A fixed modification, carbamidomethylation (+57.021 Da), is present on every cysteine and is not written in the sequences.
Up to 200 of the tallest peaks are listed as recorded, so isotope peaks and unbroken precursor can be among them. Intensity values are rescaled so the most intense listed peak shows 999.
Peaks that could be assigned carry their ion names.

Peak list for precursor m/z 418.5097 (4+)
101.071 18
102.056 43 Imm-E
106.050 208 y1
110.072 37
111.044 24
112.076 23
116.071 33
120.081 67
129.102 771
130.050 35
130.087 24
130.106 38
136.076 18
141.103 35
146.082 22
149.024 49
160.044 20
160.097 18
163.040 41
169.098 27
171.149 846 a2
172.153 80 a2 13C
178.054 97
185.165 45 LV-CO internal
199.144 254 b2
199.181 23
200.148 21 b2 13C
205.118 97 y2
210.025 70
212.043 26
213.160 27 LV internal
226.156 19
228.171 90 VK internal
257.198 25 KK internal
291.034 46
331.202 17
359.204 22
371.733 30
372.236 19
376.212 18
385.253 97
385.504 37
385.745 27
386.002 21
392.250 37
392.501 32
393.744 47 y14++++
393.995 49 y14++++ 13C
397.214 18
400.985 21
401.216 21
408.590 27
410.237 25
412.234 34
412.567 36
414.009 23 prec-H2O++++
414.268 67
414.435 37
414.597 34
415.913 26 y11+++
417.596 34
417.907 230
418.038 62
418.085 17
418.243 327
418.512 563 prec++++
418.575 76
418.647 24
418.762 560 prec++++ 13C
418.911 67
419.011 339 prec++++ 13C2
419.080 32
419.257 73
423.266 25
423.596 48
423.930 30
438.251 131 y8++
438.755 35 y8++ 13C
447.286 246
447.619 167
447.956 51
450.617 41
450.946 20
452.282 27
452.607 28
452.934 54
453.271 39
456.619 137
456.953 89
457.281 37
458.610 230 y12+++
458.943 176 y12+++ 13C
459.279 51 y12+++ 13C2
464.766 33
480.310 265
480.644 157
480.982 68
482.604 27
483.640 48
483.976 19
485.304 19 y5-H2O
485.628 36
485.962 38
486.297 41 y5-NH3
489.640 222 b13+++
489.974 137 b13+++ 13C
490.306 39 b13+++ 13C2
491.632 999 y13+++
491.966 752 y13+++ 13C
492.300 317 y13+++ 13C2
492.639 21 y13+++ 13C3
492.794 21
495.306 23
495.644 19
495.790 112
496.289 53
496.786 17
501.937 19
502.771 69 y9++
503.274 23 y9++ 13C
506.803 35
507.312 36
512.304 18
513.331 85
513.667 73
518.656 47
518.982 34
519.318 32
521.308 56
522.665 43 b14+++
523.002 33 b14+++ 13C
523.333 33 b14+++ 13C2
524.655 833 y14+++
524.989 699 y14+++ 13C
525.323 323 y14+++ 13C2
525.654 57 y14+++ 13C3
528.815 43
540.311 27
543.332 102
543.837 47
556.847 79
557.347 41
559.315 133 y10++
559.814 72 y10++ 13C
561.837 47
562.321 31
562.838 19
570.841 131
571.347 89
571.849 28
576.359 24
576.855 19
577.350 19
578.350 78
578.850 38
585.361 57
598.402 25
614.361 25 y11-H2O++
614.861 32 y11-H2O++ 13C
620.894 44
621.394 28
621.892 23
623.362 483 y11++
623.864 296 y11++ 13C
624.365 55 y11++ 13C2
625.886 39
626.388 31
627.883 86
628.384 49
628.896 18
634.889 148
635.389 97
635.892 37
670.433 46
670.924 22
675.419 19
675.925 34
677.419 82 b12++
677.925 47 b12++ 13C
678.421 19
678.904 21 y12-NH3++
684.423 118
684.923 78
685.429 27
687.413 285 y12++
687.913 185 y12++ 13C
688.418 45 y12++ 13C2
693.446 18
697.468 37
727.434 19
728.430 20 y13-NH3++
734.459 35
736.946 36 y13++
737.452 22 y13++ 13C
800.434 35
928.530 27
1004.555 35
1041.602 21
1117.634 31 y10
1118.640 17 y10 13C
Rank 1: VVVKKIETRDGKLVS
How sure: almost certain, 99%
Mods: none | Monoisotopic mass: 1670.0091 Da | Explained intensity: 58% | Cleavages seen: 10 of 14 | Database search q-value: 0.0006 | Protein: Keratin, type II cytoskeletal 8 (KRT8, P05787) | Position in protein: 461-475 | Precursor neutral mass: 1670.010 Da

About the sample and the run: Sample from Homo sapiens. Recorded for this sample: genotype: CPE knockout. No enzymatic digestion preceded the measurement of these peptides. Instrument used: Orbitrap Exploris 480.